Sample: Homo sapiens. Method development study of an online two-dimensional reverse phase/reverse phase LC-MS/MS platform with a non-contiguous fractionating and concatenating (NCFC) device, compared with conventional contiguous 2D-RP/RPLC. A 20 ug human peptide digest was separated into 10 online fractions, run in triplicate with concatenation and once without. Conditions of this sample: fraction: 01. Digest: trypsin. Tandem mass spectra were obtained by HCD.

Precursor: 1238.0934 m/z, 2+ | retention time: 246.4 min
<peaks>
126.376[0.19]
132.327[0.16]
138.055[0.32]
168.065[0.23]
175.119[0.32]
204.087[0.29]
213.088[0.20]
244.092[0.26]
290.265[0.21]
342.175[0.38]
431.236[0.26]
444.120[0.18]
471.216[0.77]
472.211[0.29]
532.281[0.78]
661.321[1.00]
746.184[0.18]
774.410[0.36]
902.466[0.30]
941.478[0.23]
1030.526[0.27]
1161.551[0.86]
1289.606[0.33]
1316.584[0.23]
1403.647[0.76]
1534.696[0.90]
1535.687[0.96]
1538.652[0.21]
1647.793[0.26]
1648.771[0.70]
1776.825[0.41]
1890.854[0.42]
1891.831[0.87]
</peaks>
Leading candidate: INNEIDQLMNQMQQIETQQR via the M+1 peak (fairly high)
PTMs: none; Calculated monoisotopic mass: 2473.1690 Da; Intensity explained: 65%; Bond coverage: 15 of 19; From protein: Structural maintenance of chromosomes protein 3 (SMC3, Q9UQE7); Position in protein: 707-726; Measured neutral mass: 2474.172 Da (M+1 peak); Order not shown by the fragments: I1-N3, D6-Q7
Assigned peaks:
* 175.119 = y(1)+
* 431.236 = y(3)+
* 532.281 = y(4)+
* 661.321 = y(5)+
* 774.410 = y(6)+
* 902.466 = y(7)+
* 1030.526 = y(8)+
* 1161.551 = y(9)+
* 1289.606 = y(10)+
* 1403.647 = y(11)+
* 1534.696 = y(12)+
* 1647.793 = y(13)+
* 1890.854 = y(15)+
* 342.175 = b(3)+
* 471.216 = b(4)+
* 244.092 = int. NE
* 1535.687 = y(12)+ 13C